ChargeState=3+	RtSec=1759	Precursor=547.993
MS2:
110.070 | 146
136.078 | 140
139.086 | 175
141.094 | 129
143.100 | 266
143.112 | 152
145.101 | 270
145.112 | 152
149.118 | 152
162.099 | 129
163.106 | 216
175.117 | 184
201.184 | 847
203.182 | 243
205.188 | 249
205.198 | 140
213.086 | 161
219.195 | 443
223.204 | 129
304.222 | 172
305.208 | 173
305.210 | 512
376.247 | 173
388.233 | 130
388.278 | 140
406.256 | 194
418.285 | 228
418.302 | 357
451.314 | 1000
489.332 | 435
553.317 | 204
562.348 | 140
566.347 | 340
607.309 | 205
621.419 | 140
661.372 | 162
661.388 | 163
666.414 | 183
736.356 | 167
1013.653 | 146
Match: (itraq8)-LALNSM(ox)LQK(itraq8) [55%]
Measured neutral mass: 1640.957 Da
Ion assignments: b1 (418.302); y1 (451.314); b2 (489.332); y2-NH3 (562.348)

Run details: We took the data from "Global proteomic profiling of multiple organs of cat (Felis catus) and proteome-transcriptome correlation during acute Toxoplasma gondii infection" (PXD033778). Organism of origin: Felis catus. Sample conditions: time: 7 days post-infection. Enzymatic digestion was performed using trypsin. For these measurements the instrument was TripleTOF 5600.